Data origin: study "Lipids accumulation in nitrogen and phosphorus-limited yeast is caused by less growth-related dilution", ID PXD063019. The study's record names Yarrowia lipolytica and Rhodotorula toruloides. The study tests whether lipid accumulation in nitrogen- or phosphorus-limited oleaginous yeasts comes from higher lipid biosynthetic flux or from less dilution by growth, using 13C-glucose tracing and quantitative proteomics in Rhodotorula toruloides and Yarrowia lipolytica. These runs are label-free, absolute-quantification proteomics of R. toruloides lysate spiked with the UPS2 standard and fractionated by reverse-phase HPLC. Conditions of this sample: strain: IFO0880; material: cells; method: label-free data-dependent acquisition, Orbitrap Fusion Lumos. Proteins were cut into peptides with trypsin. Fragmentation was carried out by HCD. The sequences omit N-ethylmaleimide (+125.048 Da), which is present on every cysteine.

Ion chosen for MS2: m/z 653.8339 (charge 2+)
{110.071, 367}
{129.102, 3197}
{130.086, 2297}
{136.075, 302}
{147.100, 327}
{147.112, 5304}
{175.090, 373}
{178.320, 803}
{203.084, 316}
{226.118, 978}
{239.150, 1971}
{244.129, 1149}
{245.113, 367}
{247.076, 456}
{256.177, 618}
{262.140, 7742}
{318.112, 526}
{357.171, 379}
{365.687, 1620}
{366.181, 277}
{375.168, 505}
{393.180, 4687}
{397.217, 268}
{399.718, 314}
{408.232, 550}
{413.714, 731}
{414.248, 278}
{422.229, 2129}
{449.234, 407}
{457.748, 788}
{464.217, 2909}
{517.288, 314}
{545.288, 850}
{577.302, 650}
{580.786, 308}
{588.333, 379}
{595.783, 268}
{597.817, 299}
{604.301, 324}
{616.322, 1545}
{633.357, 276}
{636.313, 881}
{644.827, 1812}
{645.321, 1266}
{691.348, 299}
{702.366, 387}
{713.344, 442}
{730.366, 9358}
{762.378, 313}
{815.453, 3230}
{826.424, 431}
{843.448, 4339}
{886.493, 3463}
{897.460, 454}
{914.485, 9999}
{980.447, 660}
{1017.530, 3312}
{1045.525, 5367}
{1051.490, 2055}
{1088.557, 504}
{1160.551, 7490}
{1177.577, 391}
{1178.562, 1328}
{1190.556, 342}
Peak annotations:
- y1, 147.11
- y2, 262.14
- y3, 393.18
- y4, 464.22
- y5, 577.30
- y6, 691.35
- y7, 762.38
- y9, 980.45
- y10, 1051.49
- y11^2, 604.30
- b2, 256.18
- b4, 414.25
- b5, 545.29
- b6, 616.32
- b7, 730.37
- b7^2, 365.69
- b8, 843.45
- b8^2, 422.23
- b9, 914.49
- b9^2, 457.75
- b10, 1045.53
- b11, 1160.55
- b11^2, 580.79
- y1-H2O, 129.10
- y1-NH3, 130.09
- y2-H2O, 244.13
- y2-NH3, 245.11
- y3-H2O, 375.17
- y11-NH3, 1190.56
- y11-NH3^2, 595.78
- b2-NH3, 239.15
- b4-NH3, 397.22
- b7-NH3, 713.34
- b7-NH3^2, 357.17
- b8-NH3, 826.42
- b8-NH3^2, 413.71
- b9-NH3, 897.46
- b9-NH3^2, 449.23
- a5, 517.29
- a6, 588.33
- a7, 702.37
- a8, 815.45
- a9, 886.49
- a10, 1017.53
- precursor-H2O^2, 644.83
- precursor-NH3^2, 645.32
- MA-CO internal, 175.09
- MA internal, 203.08
- MD internal, 247.08
- AMD internal, 318.11
Top candidate: VRASMANLAMDK, near certain
Calculated monoisotopic mass: 1305.6533 Da; Error: -0.1 ppm; Bond coverage: 11 of 11; Neutral mass: 1305.653 Da; Residues the ladder does not order: none